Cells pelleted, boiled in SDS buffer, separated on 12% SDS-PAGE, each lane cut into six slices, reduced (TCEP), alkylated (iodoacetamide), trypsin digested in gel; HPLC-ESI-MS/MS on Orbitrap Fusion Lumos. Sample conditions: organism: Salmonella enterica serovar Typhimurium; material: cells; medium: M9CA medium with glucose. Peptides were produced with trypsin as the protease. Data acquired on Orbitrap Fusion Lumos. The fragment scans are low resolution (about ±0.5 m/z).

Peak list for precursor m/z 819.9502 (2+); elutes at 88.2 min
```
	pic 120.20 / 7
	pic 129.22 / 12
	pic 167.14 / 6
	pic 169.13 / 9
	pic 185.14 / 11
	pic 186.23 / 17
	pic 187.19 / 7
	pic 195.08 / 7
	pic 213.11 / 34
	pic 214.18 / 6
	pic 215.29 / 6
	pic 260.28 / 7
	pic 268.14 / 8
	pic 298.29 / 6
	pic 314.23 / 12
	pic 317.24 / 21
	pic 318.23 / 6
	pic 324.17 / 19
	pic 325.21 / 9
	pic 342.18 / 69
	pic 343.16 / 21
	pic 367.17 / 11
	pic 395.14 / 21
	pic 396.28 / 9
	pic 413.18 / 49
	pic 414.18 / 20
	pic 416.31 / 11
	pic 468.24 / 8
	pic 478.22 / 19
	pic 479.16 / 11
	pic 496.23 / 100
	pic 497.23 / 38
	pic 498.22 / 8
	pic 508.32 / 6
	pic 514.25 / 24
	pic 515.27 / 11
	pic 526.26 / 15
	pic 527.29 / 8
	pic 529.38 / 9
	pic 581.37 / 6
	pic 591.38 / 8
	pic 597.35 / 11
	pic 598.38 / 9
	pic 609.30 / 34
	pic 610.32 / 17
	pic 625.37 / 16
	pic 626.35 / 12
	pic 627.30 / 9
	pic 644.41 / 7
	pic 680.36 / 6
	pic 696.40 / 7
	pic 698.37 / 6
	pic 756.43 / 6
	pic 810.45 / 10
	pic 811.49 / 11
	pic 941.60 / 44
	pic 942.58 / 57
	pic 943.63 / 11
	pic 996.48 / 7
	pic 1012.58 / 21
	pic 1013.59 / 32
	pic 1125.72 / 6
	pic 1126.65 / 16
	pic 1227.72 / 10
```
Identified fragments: 496.23 is b5-18, 342.18 is b3, 413.18 is b4, 941.60 is y9, 497.23 is b5-18 13C, 213.11 is b2, 609.30 is b6-18, 514.25 is b5, 395.14 is b4-18, 1012.58 is y10, 317.24 is y3, 324.17 is b3-18, 610.32 is b6-18 13C, 314.23 is a3, 185.14 is a2, 416.31 is y4, 515.27 is b5 13C, 529.38 is y5, 627.30 is b6, 195.08 is b2-18, 260.28 is y2, 644.41 is y6, 1125.72 is y11, 698.37 is b7, 680.36 is b7-18
Shortlist: {"[+26.0157]-EGEATLAPSLDLVGKI": "65%"}
Precursor neutral mass: 1637.886 Da